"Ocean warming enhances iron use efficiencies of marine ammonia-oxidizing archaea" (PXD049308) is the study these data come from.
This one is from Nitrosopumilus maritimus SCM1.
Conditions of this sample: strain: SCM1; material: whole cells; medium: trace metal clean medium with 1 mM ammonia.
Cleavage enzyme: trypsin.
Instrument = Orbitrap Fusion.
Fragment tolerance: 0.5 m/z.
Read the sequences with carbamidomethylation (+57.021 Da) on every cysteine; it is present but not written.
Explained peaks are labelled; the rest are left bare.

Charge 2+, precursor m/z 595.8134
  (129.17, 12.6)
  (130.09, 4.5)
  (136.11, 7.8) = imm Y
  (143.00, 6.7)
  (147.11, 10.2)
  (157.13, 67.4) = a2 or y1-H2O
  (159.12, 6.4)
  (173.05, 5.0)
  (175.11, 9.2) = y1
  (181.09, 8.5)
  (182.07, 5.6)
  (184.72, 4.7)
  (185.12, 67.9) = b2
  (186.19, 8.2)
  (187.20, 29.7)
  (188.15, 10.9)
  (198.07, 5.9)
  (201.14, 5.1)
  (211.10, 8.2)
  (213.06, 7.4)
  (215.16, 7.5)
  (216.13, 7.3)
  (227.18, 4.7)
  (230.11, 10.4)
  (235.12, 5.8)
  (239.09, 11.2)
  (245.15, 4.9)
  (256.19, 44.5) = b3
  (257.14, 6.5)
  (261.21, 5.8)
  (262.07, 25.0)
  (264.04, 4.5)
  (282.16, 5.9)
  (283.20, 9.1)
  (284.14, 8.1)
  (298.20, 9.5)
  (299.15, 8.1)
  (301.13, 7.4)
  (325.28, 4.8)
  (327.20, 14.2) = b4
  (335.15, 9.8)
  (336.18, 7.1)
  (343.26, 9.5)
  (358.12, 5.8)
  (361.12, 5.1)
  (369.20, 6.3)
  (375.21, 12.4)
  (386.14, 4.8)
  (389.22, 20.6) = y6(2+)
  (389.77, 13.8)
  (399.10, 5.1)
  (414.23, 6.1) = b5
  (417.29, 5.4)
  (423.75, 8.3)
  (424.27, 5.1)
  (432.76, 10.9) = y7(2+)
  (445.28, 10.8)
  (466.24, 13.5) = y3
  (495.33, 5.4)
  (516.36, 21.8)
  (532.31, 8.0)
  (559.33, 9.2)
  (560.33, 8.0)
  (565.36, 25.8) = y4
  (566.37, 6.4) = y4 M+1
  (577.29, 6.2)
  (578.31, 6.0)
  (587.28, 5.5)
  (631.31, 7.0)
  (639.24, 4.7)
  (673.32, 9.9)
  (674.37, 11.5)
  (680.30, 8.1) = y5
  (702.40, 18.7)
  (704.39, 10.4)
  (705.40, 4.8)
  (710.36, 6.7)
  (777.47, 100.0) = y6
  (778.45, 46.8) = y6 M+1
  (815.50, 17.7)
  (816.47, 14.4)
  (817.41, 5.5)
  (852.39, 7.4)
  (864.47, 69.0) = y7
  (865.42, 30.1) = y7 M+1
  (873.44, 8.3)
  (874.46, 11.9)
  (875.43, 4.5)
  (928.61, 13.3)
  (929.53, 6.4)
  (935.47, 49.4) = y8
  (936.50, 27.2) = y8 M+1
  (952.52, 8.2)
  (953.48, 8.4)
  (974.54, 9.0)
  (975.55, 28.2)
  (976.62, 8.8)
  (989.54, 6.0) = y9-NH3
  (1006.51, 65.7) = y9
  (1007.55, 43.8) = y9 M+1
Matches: {"ALAASPDVYQR": "very strong"}
Mods: none
Calculated mass: 1189.6091 Da
Mass error: +2.6 ppm
Intensity explained: 52%
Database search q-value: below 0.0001
From protein: DNA helicase (Nmar_0242, A9A310)
Taxon: Nitrosopumilus maritimus
Neutral mass: 1189.612 Da